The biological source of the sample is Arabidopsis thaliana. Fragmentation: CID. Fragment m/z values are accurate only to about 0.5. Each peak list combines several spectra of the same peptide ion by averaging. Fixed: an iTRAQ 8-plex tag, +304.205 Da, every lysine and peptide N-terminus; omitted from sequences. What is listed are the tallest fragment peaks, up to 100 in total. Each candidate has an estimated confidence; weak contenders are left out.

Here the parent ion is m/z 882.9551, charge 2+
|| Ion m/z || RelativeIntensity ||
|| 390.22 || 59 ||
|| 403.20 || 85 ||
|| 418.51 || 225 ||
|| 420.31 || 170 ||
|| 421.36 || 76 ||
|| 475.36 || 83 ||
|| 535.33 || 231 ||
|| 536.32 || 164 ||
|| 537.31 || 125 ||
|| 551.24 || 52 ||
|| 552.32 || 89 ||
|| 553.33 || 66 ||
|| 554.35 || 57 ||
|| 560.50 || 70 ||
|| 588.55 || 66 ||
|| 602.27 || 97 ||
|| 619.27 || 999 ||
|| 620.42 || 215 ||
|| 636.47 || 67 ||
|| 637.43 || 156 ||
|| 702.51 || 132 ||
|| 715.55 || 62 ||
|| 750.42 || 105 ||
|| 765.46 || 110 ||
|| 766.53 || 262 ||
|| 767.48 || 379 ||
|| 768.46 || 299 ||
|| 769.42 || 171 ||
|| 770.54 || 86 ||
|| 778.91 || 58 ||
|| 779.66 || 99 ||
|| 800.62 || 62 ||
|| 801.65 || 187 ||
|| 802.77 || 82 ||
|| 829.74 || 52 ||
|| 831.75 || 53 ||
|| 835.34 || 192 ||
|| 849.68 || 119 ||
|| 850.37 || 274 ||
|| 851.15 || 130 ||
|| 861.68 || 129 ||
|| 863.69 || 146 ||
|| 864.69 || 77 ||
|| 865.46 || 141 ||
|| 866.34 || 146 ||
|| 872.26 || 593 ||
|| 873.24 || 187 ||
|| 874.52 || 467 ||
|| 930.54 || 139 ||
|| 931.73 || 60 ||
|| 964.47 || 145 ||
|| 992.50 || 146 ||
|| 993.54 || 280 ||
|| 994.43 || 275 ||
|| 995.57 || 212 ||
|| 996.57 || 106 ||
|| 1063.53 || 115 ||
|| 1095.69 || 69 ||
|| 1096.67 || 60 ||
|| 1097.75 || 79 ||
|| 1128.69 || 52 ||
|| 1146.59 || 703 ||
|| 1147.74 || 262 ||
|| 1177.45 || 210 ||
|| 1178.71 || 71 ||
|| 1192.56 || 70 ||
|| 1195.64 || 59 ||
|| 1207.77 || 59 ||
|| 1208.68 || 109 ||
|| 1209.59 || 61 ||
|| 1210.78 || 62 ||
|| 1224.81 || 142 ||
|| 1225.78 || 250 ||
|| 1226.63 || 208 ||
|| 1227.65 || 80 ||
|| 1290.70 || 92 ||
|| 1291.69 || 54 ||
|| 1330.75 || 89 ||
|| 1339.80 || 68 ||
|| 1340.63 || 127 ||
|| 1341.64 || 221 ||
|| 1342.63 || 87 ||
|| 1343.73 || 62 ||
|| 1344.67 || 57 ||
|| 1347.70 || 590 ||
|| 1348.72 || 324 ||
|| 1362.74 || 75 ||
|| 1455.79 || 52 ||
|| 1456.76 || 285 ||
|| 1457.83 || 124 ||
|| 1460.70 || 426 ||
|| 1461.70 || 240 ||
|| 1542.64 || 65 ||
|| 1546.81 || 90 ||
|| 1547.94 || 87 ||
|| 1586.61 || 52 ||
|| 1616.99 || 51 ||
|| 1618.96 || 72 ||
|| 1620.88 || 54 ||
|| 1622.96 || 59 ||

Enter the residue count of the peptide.
Residues: 13.

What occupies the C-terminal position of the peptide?
Arginine, symbol R.

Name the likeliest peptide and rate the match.
LGLNVETDSENNR
Confidence in the match: secure, 99%

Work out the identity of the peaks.
390.22 (a1), 403.20 (y3), 475.36 (b2), 560.50 (a3), 602.27 (y5-17), 619.27 (y5), 620.42 (y5 M+1), 702.51 (b4), 801.65 (b5), 802.77 (b5 M+1), 835.34 (y7), 930.54 (b6), 931.73 (b6 M+1), 964.47 (y8), 1063.53 (y9), 1128.69 (b8-18), 1146.59 (b8), 1147.74 (b8 M+1), 1177.45 (y10), 1290.70 (y11), 1291.69 (y11 M+1), 1347.70 (y12), 1348.72 (y12 M+1), 1362.74 (b10)

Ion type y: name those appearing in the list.
y3, y5, y7, y8, y9, y10, y11 and y12.

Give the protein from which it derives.
3-phosphoshikimate 1-carboxyvinyltransferase, chloroplastic (At2g45300, P05466), residues 137 to 149.

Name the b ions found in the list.
b2, b4, b5, b6, b8 and b10.